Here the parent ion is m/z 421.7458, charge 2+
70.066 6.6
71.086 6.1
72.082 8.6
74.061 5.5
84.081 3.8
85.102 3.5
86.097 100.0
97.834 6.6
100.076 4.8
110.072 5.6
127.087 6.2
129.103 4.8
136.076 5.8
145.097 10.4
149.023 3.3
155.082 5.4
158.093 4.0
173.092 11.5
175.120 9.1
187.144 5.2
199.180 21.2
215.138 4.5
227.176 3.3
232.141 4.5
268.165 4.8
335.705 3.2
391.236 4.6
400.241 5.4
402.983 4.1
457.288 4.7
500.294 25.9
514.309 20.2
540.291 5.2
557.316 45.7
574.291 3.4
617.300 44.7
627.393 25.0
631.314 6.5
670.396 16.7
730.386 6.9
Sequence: ATLGPK[Carbamyl]GR
ID confidence: good
Calculated monoisotopic mass: 841.4770 Da; Backbone bonds with an ion: 5 of 7; Protein: Chaperonin GroEL (groEL, P30718); Location: 29-36; Species: Pseudomonas aeruginosa
Assignments:
ion	m/z
y1	175.120
y2	232.141
y4	500.294
y5	557.316
y6	670.396
y6²⁺	335.705
b2	173.092
y1-NH3	158.093
y5-NH3	540.291
b2-H2O	155.082
b3-H2O	268.165
a2	145.097
int TL-CO	187.144
int TL	215.138
imm(P)	70.066
imm(T)	74.061
imm(L/I)	86.097

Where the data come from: Taxonomy: Pseudomonas aeruginosa BWHPSA046. Sample conditions: strain: PAO1; material: total cell lysate; extract: streptavidin enrichment of desthiobiotin-clicked proteins. Cleavage enzyme: trypsin. MS/MS acquired on Q Exactive Plus. Where isotope peaks gave a fragment's charge, it was converted to its singly charged m/z.